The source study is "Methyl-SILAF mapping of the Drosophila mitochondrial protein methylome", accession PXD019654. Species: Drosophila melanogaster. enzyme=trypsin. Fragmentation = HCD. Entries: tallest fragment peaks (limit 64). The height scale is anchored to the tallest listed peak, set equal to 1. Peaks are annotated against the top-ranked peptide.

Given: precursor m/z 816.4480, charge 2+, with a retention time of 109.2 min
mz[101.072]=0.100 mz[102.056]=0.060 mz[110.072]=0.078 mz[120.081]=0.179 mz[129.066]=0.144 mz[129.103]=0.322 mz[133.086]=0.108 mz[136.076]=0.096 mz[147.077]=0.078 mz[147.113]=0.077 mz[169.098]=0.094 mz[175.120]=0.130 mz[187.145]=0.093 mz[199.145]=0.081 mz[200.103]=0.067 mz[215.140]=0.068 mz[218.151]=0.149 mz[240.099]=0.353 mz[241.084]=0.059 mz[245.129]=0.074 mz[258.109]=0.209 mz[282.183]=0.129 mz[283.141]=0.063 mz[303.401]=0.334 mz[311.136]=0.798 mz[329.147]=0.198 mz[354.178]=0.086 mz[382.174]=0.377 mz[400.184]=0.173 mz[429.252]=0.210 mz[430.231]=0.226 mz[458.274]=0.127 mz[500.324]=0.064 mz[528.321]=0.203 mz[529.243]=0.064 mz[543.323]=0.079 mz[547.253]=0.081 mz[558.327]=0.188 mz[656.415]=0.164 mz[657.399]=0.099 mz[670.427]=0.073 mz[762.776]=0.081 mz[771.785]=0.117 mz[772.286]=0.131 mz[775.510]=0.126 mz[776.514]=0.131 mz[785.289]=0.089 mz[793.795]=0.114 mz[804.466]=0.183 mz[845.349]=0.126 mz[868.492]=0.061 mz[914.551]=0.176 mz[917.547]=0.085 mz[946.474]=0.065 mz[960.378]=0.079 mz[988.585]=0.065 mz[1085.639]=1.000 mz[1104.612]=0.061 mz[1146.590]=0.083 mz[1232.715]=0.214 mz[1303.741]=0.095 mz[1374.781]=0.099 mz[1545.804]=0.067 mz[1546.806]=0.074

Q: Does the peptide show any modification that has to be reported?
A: None.

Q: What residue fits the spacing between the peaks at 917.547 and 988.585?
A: Here the gap is 71.038, a match for alanine (A) with its residue mass of 71.037.

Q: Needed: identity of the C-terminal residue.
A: Lysine, i.e. K.

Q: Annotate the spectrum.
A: 147.113: y1 +K, 218.151: y2 +A, 430.231: y4 +PD, 558.327: y5 +K, 657.399: y6 +V, 804.466: y7 +F, 917.547: y8 +I, 988.585: y9 +A, 1085.639: y10 +P, 543.323: y10²⁺, 1232.715: y11 +F, 1303.741: y12 +A, 1374.781: y13 +A, 258.109: b2 +EQ, 329.147: b3 +A, 400.184: b4 +A, 547.253: b5 +F, 129.103: y1-H2O, 240.099: b2-H2O, 241.084: b2-NH3, 311.136: b3-H2O, 382.174: b4-H2O, 529.243: b5-H2O, 102.056: a1, 169.098: int. PA, 200.103: int. QA, 245.129: int. FP, 282.183: int. PAI, 429.252: int. FPAI, 528.321: int. PAIFV, 656.415: int. PAIFVK, 101.072: Imm-Q, 120.081: Imm-F

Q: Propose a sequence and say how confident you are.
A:
- EQAAFPAIFVKPDAK (prob. 99%)

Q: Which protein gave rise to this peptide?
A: Glycine cleavage system P protein (Gldc, Q9VH09), residues 943 to 957.